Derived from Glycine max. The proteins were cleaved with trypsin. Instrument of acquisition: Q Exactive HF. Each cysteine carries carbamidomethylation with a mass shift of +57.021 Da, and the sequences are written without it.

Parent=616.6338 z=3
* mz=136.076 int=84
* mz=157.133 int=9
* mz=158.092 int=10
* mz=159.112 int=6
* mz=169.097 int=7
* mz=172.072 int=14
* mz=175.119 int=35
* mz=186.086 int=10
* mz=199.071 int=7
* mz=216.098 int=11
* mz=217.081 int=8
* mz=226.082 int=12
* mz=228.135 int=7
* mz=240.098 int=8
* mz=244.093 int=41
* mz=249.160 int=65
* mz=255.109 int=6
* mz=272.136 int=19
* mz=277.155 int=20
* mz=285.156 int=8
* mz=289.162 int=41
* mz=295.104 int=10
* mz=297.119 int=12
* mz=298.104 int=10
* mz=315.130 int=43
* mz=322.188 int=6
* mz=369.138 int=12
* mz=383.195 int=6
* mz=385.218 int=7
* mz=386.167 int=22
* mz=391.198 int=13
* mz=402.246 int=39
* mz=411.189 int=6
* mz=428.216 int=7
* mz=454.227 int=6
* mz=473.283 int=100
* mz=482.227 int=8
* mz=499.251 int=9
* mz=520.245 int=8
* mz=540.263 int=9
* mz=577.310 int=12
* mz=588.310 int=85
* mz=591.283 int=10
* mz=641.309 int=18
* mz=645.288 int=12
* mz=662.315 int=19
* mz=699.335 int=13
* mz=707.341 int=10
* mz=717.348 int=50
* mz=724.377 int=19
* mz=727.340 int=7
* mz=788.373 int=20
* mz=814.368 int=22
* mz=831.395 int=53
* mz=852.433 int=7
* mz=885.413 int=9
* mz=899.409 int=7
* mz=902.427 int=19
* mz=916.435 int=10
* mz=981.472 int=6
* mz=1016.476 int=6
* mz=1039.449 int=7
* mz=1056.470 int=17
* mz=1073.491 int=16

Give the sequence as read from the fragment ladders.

The neutral mass of the precursor (m/z 616.6338, 3+) is 1846.880 Da.

Reading from the C-terminal end, the y series starts at water plus a proton (19.018):
y1 175.119: +156.101 = R
y2 289.162: +114.043 = N
y3 402.246: +113.084 = L/I
y4 473.283: +71.037 = A
y5 588.310: +115.027 = D
y6 717.348: +129.038 = E
y7 831.395: +114.047 = N
y8 902.427: +71.032 = A
y9 1016.476: +114.049 = N
y10 1073.491: +57.015 = G
Taking the last y ion from MH+ leaves 774.40 = a gap, not read here

b-ion series, N-terminus onward, starting at 1.007 (a proton):
b2 277.155: +276.148 = a gap that may be L/I + Y (this step gives no order)
b3 391.198: +114.043 = N
b4 520.245: +129.047 = E
b5 591.283: +71.038 = A
b6 662.315: +71.032 = A

Given the precursor mass, the b ion at 662.315 and the y ion at 1073.491 break bonds that are 113.09 apart: L/I

That gives {276.148}NEAALGNANEDALNR; these steps do not settle the rest. Each L may be isoleucine.

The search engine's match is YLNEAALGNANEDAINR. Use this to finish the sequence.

276.148: YL, 276.147 by calculation
Total: 1846.881 Da calculated, 1846.880 Da from the precursor.

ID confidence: firm
Peak annotations:
* 136.076 = immonium Y
* 158.092 = y1-NH3
* 172.072 = internal GN
* 175.119 = y1
* 186.086 = internal NA
* 216.098 = internal NE-CO
* 226.082 = internal NE-H2O
* 228.135 = internal LN
* 244.093 = internal NE
* 249.160 = a2
* 272.136 = y2-NH3
* 277.155 = b2
* 285.156 = internal LGN
* 289.162 = y2
* 297.119 = internal NEA-H2O
* 315.130 = internal NEA
* 385.218 = y3-NH3
* 386.167 = internal NEAA
* 391.198 = b3
* 402.246 = y3
* 428.216 = internal LNEA
* 473.283 = y4
* 520.245 = b4
* 588.310 = y5
* 591.283 = b5
* 645.288 = b6-NH3
* 662.315 = b6
* 699.335 = y6-H2O
* 717.348 = y6
* 814.368 = y7-NH3
* 831.395 = y7
* 885.413 = y8-NH3
* 902.427 = y8
* 1016.476 = y9
* 1056.470 = y10-NH3
* 1073.491 = y10